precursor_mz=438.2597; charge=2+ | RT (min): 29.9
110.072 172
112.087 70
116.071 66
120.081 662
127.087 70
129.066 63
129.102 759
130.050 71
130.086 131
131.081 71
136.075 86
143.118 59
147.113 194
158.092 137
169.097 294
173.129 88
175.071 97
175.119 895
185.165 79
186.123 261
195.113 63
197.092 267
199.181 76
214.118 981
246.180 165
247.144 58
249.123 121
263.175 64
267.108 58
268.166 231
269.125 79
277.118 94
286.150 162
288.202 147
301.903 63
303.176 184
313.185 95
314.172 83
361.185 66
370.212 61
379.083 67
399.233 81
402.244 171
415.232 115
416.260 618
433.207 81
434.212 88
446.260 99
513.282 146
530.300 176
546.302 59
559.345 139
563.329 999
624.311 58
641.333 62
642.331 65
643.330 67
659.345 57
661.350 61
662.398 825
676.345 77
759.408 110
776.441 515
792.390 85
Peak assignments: 175.119 y1, 303.176 y2, 416.260 y3, 563.329 y4, 662.398 y5, 776.441 y6, 214.118 b2, 313.185 b3, 158.092 y1-NH3, 286.150 y2-NH3, 399.233 y3-NH3, 546.302 y4-NH3, 759.408 y6-NH3, 197.092 b2-NH3, 186.123 a2, 247.144 VF internal, 361.185 NVF internal, 112.087 Imm-R-NH3, 120.081 Imm-F
Candidates:
* VNVFLQR [near certain]
Theoretical neutral mass: 874.5025 Da; Order not shown by the fragments: none

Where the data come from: The digest was prepared with trypsin. Instrument = Q Exactive; fragmentation = HCD.